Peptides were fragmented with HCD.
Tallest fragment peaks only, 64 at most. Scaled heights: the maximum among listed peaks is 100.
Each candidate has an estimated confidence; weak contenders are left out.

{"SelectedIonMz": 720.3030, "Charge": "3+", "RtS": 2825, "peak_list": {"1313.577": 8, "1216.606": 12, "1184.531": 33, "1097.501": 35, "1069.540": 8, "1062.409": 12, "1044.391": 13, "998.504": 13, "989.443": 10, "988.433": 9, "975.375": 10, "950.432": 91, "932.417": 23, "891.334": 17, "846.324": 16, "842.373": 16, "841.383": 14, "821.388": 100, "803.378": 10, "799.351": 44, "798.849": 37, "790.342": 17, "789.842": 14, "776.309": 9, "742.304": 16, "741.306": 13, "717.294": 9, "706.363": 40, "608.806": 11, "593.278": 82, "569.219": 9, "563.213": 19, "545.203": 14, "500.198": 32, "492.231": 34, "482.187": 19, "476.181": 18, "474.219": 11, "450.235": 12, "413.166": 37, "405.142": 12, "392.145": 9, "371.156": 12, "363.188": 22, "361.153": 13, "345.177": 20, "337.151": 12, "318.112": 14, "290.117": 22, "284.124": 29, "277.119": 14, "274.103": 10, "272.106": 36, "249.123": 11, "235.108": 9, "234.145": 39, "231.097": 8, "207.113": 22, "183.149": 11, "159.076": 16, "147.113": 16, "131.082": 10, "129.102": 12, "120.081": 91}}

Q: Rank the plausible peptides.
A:
1. ASMADSPGEESFEDLTEESK: near certain, 99%

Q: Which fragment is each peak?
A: [(120.08, "immonium F"), (129.10, "y1-H2O"), (131.08, "a2"), (147.11, "y1"), (159.08, "b2"), (207.11, "int(SF-CO)"), (231.10, "int(TE)"), (234.15, "y2"), (235.11, "int(SF)"), (249.12, "int(FE-CO)"), (272.11, "b3-H2O"), (274.10, "int(ADS)"), (277.12, "int(FE)"), (284.12, "int(PGE)"), (290.12, "b3"), (318.11, "int(MAD)"), (345.18, "y3-H2O"), (361.15, "b4"), (363.19, "y3"), (371.16, "int(ADSP)"), (392.15, "int(FED)"), (405.14, "int(SMAD)"), (413.17, "int(PGEE)"), (474.22, "y4-H2O"), (476.18, "b5"), (492.23, "y4"), (500.20, "int(PGEES)"), (545.20, "b6-H2O"), (563.21, "b6"), (593.28, "y5"), (706.36, "y6"), (717.29, "b8"), (789.84, "y14-H2O²⁺"), (790.34, "y14-NH3²⁺"), (798.85, "y14²⁺"), (799.35, "y14²⁺ iso1"), (803.38, "y7-H2O"), (821.39, "y7"), (842.37, "y15²⁺"), (846.32, "b9"), (932.42, "y8-H2O"), (950.43, "y8"), (975.38, "b10"), (1044.39, "b11-H2O"), (1062.41, "b11"), (1097.50, "y9"), (1184.53, "y10"), (1313.58, "y11")]